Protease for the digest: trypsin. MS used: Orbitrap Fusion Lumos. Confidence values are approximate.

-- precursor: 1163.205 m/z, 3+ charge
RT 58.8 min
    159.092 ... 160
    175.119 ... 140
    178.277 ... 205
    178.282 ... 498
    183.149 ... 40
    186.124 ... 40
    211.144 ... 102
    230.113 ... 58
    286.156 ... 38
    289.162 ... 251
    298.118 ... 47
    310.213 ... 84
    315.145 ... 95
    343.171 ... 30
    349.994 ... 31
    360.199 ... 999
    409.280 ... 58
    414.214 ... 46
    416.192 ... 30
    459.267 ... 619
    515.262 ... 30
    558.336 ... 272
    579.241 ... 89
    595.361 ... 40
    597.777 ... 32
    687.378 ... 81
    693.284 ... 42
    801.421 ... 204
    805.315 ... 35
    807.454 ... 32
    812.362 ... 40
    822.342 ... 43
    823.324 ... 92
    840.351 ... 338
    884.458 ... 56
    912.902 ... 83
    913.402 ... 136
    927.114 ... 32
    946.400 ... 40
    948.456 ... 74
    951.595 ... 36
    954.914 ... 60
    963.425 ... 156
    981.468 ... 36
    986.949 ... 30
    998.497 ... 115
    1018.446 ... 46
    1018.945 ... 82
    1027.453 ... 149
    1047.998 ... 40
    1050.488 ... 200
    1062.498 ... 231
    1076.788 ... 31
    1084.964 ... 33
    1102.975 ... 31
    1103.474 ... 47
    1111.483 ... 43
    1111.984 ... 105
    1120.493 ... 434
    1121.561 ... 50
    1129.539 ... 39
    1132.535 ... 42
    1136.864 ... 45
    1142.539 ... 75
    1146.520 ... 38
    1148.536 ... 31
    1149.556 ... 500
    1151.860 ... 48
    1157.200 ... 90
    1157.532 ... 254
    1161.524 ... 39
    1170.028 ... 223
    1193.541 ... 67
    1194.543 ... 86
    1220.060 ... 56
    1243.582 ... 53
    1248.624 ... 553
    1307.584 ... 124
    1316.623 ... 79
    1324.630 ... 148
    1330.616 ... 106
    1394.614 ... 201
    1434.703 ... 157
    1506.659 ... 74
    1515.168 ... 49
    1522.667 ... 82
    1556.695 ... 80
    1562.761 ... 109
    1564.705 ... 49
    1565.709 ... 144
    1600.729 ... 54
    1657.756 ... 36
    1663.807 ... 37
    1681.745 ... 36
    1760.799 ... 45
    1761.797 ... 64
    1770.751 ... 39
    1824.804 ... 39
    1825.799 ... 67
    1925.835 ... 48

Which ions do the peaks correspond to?
175.12,y1
289.16,y2
360.20,y3
459.27,y4
558.34,y5
687.38,y6
801.42,y7
948.46,y8
1062.50,y9
1193.54,y10
1307.58,y11
1394.61,y12
1522.67,y13
812.36,y14 2+
1824.80,y17
912.90,y17 2+
1925.84,y18
963.43,y18 2+
1027.45,y19 2+
1120.49,y20 2+
1170.03,y21 2+
1324.63,y24 2+
186.12,b2
579.24,b5
693.28,b6
840.35,b7
1050.49,b9
1149.56,b10
1248.62,b11
1434.70,b12
1562.76,b13
1663.81,b14
1515.17,b27 2+
1564.71,b28 2+
343.17,y3-NH3
884.46,y8-CH4SO
998.50,y9-CH4SO
1129.54,y10-CH4SO
1243.58,y11-CH4SO
1330.62,y12-CH4SO
1760.80,y17-CH4SO
954.91,y18-NH3 2+
1018.45,y19-H2O 2+
1018.95,y19-NH3 2+
1111.48,y20-H2O 2+
1111.98,y20-NH3 2+
1161.52,y21-NH3 2+
822.34,b7-H2O
823.32,b7-NH3
1132.54,b10-NH3
1506.66,b27-NH3 2+
1121.56,a10
1157.20,parent-H2O 3+
1157.53,parent-NH3 3+
183.15,int. PL-CO
211.14,int. PL
230.11,int. QT
286.16,int. VW
310.21,int. PLV
315.15,int. WQ
409.28,int. PLVV
414.21,int. VWQ
416.19,int. WQT
515.26,int. VWQT
595.36,int. PLVVW
159.09,Imm-W
913.40,y17 2+ iso1
1194.54,y10 iso1
1761.80,y17-CH4SO iso1
1825.80,y17 iso1

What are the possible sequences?
GKYDDNFPLVVWQTGSGTQSNMNM[+15.9949]NEVVANR (prob. 0.99)

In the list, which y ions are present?
y1, y2, y3, y4, y5, y6, y7, y8, y9, y10, y11, y12, y13, y14, y17, y18, y19, y20, y21 and y24.

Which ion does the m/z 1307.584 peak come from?
The ion y11 accounts for m/z 1307.584: the last 11 residues (NMNMNEVVANR), charge 1+.